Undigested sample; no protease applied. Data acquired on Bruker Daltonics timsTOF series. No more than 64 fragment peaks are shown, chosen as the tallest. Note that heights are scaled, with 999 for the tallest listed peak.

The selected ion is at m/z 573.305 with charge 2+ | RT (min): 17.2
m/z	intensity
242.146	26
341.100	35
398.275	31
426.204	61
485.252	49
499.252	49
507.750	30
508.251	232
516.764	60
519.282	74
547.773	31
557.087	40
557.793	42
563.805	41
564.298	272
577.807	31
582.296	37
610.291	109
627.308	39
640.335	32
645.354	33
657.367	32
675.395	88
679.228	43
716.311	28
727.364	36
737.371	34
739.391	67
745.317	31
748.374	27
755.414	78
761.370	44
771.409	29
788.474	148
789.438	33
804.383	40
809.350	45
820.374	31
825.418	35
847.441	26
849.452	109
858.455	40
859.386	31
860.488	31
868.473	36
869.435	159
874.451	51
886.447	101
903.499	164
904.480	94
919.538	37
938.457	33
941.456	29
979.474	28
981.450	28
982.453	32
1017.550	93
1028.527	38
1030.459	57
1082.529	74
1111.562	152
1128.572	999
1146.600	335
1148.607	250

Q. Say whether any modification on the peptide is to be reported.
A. Modifications to report: none.

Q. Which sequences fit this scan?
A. QNDLRKMQL (very high, 99%)

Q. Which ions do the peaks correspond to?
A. 564.298 -> parent-H2O²⁺ | 903.499 -> y7 | 869.435 -> b7-NH3 | 788.474 -> y6 | 610.291 -> b5-NH3 | 886.447 -> b7 | 1017.550 -> y8 | 675.395 -> y5 | 755.414 -> b6 | 519.282 -> y4 | 499.252 -> b8-NH3²⁺ | 858.455 -> a7 | 627.308 -> b5 | 868.473 -> b7-H2O | 341.100 -> b3-NH3 | 737.371 -> b6-H2O | 507.750 -> b8²⁺ | 242.146 -> y2-H2O

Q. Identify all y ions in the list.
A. y4, y5, y6, y7 and y8.

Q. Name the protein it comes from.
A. Splicing factor 1 (SF1, Q15637), residues 236 to 244.

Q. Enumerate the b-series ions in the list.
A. b5, b6, b7 and b8.